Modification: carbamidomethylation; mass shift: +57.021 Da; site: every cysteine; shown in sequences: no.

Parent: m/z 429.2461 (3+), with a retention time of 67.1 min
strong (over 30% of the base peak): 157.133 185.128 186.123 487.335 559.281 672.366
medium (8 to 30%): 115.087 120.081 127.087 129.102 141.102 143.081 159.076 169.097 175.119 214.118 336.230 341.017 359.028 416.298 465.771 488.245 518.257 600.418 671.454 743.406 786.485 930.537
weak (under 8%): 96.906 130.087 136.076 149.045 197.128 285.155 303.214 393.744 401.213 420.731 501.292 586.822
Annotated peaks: 175.119 y1 | 186.123 a2 | 214.118 b2 | 285.155 b3 | 303.214 y2 | 336.230 y6^2 | 393.744 y7^2 | 416.298 y3 | 465.771 y9^2 | 487.335 y4 | 501.292 y10^2 | 600.418 y5 | 671.454 y6 | 786.485 y7 | 930.537 y9
Proposed peptide: NVAAGSN(+0.98)AIALKR
Confidence: 0.99
Calculated mass: 1284.7150 Da
Share of listed intensity explained: 39%
Cleavages seen: 10 of 12
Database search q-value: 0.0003
Precursor neutral mass: 1284.716 Da
Residues the ladder does not order: N1-V2, G5-S6

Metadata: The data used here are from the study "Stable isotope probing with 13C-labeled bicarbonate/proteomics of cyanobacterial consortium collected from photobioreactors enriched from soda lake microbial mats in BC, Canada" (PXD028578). Sample conditions: organism: cyanobacterial consortium (Candidatus Phormidium alkaliphilum with heterotrophic bacteria); material: cell pellet; treatment: 13C-bicarbonate (2% 13C); setting: stirred photobioreactor, 16:8 h light:dark. Digested with trypsin. Spectra were acquired by HCD fragmentation; the instrument was Q Exactive.